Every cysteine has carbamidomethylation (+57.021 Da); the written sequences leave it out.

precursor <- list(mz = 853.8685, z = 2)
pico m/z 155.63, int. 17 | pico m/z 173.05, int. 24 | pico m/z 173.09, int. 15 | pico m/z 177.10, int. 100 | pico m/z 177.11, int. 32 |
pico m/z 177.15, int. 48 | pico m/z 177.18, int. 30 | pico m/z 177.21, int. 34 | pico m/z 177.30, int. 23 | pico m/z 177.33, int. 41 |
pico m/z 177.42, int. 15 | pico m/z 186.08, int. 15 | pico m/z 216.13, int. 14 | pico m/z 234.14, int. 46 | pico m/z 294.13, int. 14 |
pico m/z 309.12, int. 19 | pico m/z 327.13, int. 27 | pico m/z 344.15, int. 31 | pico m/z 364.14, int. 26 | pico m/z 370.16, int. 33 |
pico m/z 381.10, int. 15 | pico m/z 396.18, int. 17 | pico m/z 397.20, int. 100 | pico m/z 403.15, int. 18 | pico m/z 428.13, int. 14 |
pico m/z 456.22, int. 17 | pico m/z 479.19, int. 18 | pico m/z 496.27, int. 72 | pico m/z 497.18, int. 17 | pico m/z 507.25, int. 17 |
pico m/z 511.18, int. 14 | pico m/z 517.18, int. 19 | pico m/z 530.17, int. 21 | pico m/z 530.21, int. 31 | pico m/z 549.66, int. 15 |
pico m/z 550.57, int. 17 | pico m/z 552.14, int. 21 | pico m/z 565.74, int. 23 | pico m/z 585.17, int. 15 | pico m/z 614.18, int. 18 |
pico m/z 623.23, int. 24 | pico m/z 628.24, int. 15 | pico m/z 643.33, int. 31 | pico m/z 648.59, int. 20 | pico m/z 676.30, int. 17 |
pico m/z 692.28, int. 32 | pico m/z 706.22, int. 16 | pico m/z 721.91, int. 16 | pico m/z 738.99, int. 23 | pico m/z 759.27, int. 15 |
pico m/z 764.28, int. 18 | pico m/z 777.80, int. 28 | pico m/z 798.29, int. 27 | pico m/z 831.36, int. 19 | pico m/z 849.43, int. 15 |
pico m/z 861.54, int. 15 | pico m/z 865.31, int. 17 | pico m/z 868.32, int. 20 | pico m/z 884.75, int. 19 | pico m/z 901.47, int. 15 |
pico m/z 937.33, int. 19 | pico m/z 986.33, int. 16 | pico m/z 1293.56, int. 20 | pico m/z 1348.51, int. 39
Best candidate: TANGAGGDGDTFFVYSK
Assignment confidence: 90%
Mods: none
Elemental formula: C75H107N19O27
Monoisotopic mass: 1705.7584 Da
Error: -21.0 ppm
Explained intensity: 26%
Cleavages seen: 6 of 16
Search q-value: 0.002
Observed mass: 1705.722 Da
Order not shown by the fragments: T1-A2, N3-G4, A5-F12, S16-K17
Annotation:
pico m/z 155.63, int. 17 unassigned | pico m/z 173.05, int. 24 unassigned | pico m/z 173.09, int. 15 b2 | pico m/z 177.10, int. 100 unassigned | pico m/z 177.11, int. 32 unassigned |
pico m/z 177.15, int. 48 unassigned | pico m/z 177.18, int. 30 unassigned | pico m/z 177.21, int. 34 unassigned | pico m/z 177.30, int. 23 unassigned | pico m/z 177.33, int. 41 unassigned |
pico m/z 177.42, int. 15 unassigned | pico m/z 186.08, int. 15 internal GAG | pico m/z 216.13, int. 14 y2-18 | pico m/z 234.14, int. 46 y2 | pico m/z 294.13, int. 14 unassigned |
pico m/z 309.12, int. 19 unassigned | pico m/z 327.13, int. 27 b4-17 | pico m/z 344.15, int. 31 b4 | pico m/z 364.14, int. 26 internal DTF | pico m/z 370.16, int. 33 unassigned |
pico m/z 381.10, int. 15 unassigned | pico m/z 396.18, int. 17 internal TFF | pico m/z 397.20, int. 100 y3 | pico m/z 403.15, int. 18 unassigned | pico m/z 428.13, int. 14 unassigned |
pico m/z 456.22, int. 17 unassigned | pico m/z 479.19, int. 18 unassigned | pico m/z 496.27, int. 72 y4 | pico m/z 497.18, int. 17 unassigned | pico m/z 507.25, int. 17 unassigned |
pico m/z 511.18, int. 14 unassigned | pico m/z 517.18, int. 19 unassigned | pico m/z 530.17, int. 21 unassigned | pico m/z 530.21, int. 31 unassigned | pico m/z 549.66, int. 15 unassigned |
pico m/z 550.57, int. 17 unassigned | pico m/z 552.14, int. 21 unassigned | pico m/z 565.74, int. 23 unassigned | pico m/z 585.17, int. 15 unassigned | pico m/z 614.18, int. 18 unassigned |
pico m/z 623.23, int. 24 unassigned | pico m/z 628.24, int. 15 unassigned | pico m/z 643.33, int. 31 y5 | pico m/z 648.59, int. 20 unassigned | pico m/z 676.30, int. 17 unassigned |
pico m/z 692.28, int. 32 unassigned | pico m/z 706.22, int. 16 unassigned | pico m/z 721.91, int. 16 unassigned | pico m/z 738.99, int. 23 unassigned | pico m/z 759.27, int. 15 unassigned |
pico m/z 764.28, int. 18 unassigned | pico m/z 777.80, int. 28 unassigned | pico m/z 798.29, int. 27 b10-18 | pico m/z 831.36, int. 19 unassigned | pico m/z 849.43, int. 15 unassigned |
pico m/z 861.54, int. 15 unassigned | pico m/z 865.31, int. 17 unassigned | pico m/z 868.32, int. 20 unassigned | pico m/z 884.75, int. 19 unassigned | pico m/z 901.47, int. 15 unassigned |
pico m/z 937.33, int. 19 unassigned | pico m/z 986.33, int. 16 unassigned | pico m/z 1293.56, int. 20 unassigned | pico m/z 1348.51, int. 39 unassigned

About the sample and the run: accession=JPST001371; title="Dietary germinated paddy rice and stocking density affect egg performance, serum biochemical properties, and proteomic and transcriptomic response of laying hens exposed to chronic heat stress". The analysed material came from Gallus gallus. Recorded for this sample: strain: Hy-line Brown; material: serum; heat stress: chronic cyclic 27-35 °C; method: nanoLC-MS/MS Q-TOF positive mode. The proteins had been digested by trypsin.